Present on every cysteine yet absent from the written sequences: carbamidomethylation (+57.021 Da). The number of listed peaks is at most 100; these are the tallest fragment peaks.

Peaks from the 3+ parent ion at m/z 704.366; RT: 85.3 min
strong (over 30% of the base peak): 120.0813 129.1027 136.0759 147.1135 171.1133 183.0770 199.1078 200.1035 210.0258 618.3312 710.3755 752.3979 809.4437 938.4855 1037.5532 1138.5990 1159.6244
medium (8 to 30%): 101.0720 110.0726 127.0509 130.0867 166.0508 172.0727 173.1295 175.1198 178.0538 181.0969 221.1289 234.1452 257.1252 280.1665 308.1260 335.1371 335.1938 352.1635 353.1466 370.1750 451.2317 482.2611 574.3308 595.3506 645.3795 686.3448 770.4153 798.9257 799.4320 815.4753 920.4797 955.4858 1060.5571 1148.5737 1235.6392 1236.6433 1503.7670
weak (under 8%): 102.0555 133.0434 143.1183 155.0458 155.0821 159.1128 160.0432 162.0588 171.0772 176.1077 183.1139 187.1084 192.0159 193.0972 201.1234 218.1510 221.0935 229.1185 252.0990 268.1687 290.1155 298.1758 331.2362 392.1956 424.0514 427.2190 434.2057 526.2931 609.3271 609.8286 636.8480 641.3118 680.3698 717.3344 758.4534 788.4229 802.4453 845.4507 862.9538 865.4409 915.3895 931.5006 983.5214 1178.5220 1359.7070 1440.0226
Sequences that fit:
1) AQGYSVGSSLVEEDKLDLAK isolated at M+2 (high, 99%)
Modifications: none | Backbone bonds with an ion: 12 of 19 | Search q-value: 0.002
Annotation: 200.1035 b2 | 136.0759 imm. Y | 129.1027 y1-H2O | 183.0770 b2-NH3 | 147.1135 y1 | 1159.6244 y10 | 752.3979 y14²⁺ | 1060.5571 y9 | 257.1252 b3 | 955.4858 y18²⁺ | 308.1260 int(GYS) | 1503.7670 y14 | 130.0867 y1-NH3 | 101.0720 imm. Q | 331.2362 y3 | 201.1234 y2-NH3 | 218.1510 y2 | 680.3698 y12²⁺ | 102.0555 imm. E | 931.5006 y8 | 845.4507 y16²⁺ | 290.1155 int(GYS-H2O) | 636.8480 y11²⁺

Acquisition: The specimen is from Rosa x damascena. Sample details: material: stem cell-derived exosome; extract: SDS-PAGE in-gel tryptic digest. Peptides were generated by digestion with trypsin. Spectra from Q Exactive.